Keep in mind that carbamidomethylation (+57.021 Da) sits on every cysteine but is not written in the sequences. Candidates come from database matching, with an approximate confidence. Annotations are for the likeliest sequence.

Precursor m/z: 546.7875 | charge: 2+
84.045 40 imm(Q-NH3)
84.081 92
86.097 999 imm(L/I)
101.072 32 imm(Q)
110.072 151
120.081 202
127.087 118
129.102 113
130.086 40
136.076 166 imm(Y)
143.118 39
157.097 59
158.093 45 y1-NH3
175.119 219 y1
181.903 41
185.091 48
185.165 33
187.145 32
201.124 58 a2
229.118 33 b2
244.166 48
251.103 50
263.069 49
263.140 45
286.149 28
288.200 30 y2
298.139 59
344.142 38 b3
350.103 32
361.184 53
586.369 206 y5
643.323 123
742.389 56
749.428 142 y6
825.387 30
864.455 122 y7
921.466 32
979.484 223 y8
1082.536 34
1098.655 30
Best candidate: LS(fo)DYGLQLR
Estimated confidence: 85%
Elemental formula: C48H77N13O16 | Theoretical neutral mass: 1091.5611 Da | Mass error: -0.6 ppm | Backbone bonds with an ion: 6 of 8 | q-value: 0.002 | Protein match: Small ribosomal subunit protein uS4 (rpsD, O52759) | Position in protein: 48-56 | Protein's organism: Pseudomonas aeruginosa | Precursor neutral mass: 1091.560 Da | Stretches of unproven order: G5-Q7

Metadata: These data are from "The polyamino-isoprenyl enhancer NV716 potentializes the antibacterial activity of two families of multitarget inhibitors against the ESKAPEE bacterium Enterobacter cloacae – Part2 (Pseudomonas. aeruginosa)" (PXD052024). Species of origin: Pseudomonas aeruginosa BWHPSA046. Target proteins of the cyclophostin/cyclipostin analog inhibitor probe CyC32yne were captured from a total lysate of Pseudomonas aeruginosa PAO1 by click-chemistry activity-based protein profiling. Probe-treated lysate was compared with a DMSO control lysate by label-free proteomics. Sample conditions: strain: PAO1; material: total cell lysate; extract: streptavidin enrichment of desthiobiotin-clicked proteins. Cleavage enzyme: trypsin. Mass spectrometer used: Q Exactive Plus. Note that fragments of known charge are reported as if singly charged.